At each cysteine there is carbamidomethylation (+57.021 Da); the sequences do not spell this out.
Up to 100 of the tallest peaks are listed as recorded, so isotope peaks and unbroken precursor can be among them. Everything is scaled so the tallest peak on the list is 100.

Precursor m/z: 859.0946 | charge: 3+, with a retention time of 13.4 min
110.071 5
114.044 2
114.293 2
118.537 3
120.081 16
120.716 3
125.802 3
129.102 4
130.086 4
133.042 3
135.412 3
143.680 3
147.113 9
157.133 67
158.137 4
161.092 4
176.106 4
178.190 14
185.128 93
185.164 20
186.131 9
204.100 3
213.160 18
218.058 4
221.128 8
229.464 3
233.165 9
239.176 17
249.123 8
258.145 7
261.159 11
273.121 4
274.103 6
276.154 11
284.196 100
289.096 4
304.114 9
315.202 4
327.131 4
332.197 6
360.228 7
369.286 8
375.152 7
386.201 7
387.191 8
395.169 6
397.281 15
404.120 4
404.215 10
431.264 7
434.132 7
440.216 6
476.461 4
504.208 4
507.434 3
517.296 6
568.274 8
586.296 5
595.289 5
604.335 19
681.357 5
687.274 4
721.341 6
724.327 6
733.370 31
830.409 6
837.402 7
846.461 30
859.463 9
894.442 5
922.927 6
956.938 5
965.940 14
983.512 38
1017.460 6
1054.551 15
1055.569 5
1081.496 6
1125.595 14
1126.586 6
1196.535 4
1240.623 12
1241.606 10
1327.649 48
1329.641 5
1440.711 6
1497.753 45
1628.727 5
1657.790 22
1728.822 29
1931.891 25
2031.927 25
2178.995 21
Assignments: 147.113 (y1+ +K) | 276.154 (y2+ +E) | 404.215 (y3+ +Q) | 517.296 (y4+ +L) | 604.335 (y5+ +S) | 733.370 (y6+ +E) | 846.461 (y7+ +I) | 983.512 (y8+ +H) | 1054.551 (y9+ +A) | 1125.595 (y10+ +A) | 1240.623 (y11+ +D) | 1327.649 (y12+ +S) | 1440.711 (y13+ +L) | 1497.753 (y14+ +G) | 1657.790 (y15+ +C) | 1728.822 (y16+ +A) | 965.940 (y18++ +SD) | 2031.927 (y19+ +T) | 2178.995 (y20+ +F) | 185.128 (b2+ +AI) | 284.196 (b3+ +V) | 397.281 (b4+ +L) | 129.102 (y1-H2O+) | 130.086 (y1-NH3+) | 258.145 (y2-H2O+) | 386.201 (y3-H2O+) | 387.191 (y3-NH3+) | 956.938 (y18-H2O++) | 1081.496 (y20-NH3++) | 157.133 (a2+) | 369.286 (a4+) | 185.164 (int(IV-CO)) | 213.160 (int(IV)) | 218.058 (int(CG)) | 221.128 (int(FT-CO)) | 233.165 (int(LF-CO)) | 249.123 (int(FT)) | 261.159 (int(LF)) | 274.103 (int(SDA)) | 289.096 (int(ACG)) | 304.114 (int(TSD)) | 360.228 (int(VLF)) | 375.152 (int(TSDA)) | 395.169 (int(DAAH)) | 404.120 (int(DACG)) | 434.132 (int(SDAC)) | 110.071 (imm. H) | 120.081 (imm. F) | 133.042 (imm. C(cam)) | 158.137 (a2+ 13C) | 186.131 (b2+ 13C)
Best candidate: AIVLFTSDACGLSDAAHIESLQEK
Estimated confidence: 0.99
Also possible: none found
Mods: only the fixed ones | Chemical formula: C111H179N29O39S | Explained intensity: 78% | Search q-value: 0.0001 | Precursor neutral mass: 2574.262 Da

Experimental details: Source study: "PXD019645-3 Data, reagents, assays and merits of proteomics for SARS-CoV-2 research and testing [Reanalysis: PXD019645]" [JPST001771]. Conditions of this sample: material: cells. Digestion of the proteins employed trypsin. Spectra were acquired on Orbitrap Fusion Lumos.